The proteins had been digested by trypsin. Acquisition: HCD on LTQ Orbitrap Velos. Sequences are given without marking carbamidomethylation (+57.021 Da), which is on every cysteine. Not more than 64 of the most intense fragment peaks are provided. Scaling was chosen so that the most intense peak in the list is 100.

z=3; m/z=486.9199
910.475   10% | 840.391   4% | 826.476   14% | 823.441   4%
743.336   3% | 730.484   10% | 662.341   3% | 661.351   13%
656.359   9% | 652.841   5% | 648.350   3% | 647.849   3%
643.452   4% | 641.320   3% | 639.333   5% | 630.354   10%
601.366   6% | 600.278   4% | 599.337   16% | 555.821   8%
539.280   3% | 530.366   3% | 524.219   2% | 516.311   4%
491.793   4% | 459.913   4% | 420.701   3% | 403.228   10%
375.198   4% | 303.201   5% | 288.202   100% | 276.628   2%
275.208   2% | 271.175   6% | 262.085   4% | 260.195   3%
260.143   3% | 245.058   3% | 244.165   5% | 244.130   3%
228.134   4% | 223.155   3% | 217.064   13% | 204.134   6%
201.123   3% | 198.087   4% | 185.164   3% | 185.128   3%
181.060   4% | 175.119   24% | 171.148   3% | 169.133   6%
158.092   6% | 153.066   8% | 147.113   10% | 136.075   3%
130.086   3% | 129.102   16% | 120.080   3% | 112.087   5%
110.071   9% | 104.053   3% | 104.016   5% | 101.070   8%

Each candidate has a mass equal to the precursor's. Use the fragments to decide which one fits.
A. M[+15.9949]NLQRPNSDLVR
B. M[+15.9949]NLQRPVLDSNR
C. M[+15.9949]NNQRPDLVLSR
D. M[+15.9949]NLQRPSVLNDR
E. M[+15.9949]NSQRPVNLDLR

Best fit: E
Looking at matched b and y ions, we get 4 for A, 4 for B, 4 for C, 4 for D and 11 for E.

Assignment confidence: near certain
Peaks accounted for: y2 (288.202) | y1 (175.119) | y10^2 (599.337) | y7 (826.476) | y5 (630.354) | y3 (403.228) | y11^2 (656.359) | y9^2 (555.821) | imm Q (101.070) | y2-NH3 (271.175) | y1-NH3 (158.092) | imm R-NH3 (112.087) | y4 (516.311) | internal-NL (228.134) | b2-CH4SO (198.087) | b2 (262.085) | y8^2 (491.793) | y11-NH3^2 M+1 (648.350) | b2-NH3 (245.058) | imm M (104.053) | y11-NH3^2 (647.849) | internal-PVNLD (539.280)